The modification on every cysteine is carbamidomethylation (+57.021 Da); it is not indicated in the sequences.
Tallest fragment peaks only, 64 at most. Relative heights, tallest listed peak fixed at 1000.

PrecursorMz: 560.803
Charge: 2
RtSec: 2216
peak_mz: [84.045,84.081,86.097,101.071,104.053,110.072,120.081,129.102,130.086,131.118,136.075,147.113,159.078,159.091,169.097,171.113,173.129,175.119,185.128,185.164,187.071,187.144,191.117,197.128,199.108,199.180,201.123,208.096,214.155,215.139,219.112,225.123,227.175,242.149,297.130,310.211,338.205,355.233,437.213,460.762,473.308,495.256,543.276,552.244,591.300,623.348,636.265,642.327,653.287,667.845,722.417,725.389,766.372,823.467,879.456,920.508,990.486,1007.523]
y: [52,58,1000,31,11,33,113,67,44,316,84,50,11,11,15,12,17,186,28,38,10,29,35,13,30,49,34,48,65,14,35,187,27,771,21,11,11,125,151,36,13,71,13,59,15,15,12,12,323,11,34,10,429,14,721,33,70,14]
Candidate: LQIITDFDR
Match confidence: very strong, 99%
Other candidates: n/a
Formula: C50H81N13O16 | Theoretical neutral mass: 1119.5924 Da | Bonds covered: 7 of 8 | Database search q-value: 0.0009 | Precursor neutral mass: 1119.591 Da | Residues whose order the peaks leave open: F7-D8
Fragment assignments: Q-NH3 immonium at 84.045, L/I immonium at 86.097, Q immonium at 101.071, F immonium at 120.081, y1 at 175.119, internal IT-CO at 187.144, internal IT-H2O at 197.128, internal II-CO at 199.180, a2 at 214.155, internal IT at 215.139, b2-NH3 at 225.123, internal II at 227.175, b2 at 242.149, b3-NH3 at 338.205, b3 at 355.233, y3 at 437.213, y8-H2O(2+) at 495.256, y4 at 552.244, y5-NH3 at 636.265, y5 at 653.287, y6 at 766.372, y7 at 879.456, y8-NH3 at 990.486, y8 at 1007.523

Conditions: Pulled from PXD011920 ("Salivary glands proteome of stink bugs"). Salivary glands of four mature females per species dissected, sonicated in extraction buffer, centrifuged; reduced, alkylated, 2D Clean-Up Kit, in-solution trypsin digestion; nanoLC-ESI Q Exactive Plus, positive mode. Experimental condition: material: salivary glands (mature females); extract: soluble protein, trypsin digest. Protease for the digest: trypsin. The experiment used Q Exactive Plus as its mass spectrometer.